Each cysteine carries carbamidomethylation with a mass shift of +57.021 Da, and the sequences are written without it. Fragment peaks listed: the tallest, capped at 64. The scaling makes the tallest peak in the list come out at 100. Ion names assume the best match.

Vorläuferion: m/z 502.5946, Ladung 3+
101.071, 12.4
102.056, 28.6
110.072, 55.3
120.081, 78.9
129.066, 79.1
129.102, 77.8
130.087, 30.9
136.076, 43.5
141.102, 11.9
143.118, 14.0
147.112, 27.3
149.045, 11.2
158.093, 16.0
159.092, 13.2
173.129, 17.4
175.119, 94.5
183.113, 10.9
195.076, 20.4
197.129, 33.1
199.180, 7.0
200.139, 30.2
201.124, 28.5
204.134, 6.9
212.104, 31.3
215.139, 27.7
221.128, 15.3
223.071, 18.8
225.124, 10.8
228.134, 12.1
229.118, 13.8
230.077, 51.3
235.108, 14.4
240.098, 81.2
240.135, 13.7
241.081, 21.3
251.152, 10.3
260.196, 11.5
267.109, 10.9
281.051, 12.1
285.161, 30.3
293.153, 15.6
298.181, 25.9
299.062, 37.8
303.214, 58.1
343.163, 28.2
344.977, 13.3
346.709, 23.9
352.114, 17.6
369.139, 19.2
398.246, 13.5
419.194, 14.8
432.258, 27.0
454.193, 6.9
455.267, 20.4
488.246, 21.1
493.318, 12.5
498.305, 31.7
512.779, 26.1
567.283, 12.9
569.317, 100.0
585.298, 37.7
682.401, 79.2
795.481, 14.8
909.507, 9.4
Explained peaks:
175.119: y1
303.214: y2
432.258: y3
569.317: y4
285.161: y4^2
682.401: y5
795.481: y6
398.246: y6^2
455.267: y7^2
512.779: y8^2
240.098: b2
369.139: b3
158.093: y1-NH3
223.071: b2-NH3
352.114: b3-NH3
212.104: a2
343.163: internal LDN
101.071: imm Q
102.056: imm E
110.072: imm H
Likeliest peptide: (-17.03)-QQELDNLLHEKR
How sure: confident, 99%
Modified residues: cyclisation to pyroglutamate on the N-terminus
Calculated monoisotopic mass: 1504.7634 Da
Mass error: -1.0 ppm
Share of listed intensity explained: 43%
Backbone bonds with an ion: 10 of 11
Protein match: Transducin beta-like protein 3 (TBL3, Q12788)
Position in protein: 654-665
Taxon: Homo sapiens
Residues the ladder does not order: Q1-Q2

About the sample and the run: The sample comes from Homo sapiens. Conditions of this sample: strain: HUVEC (primary human umbilical vein endothelial cells); material: endothelial cells; treatment: interleukin 1-beta; extract: nuclear protein fraction; method: label-free DDA, Q Exactive. The proteins underwent trypsin digestion. Fragmentation | HCD.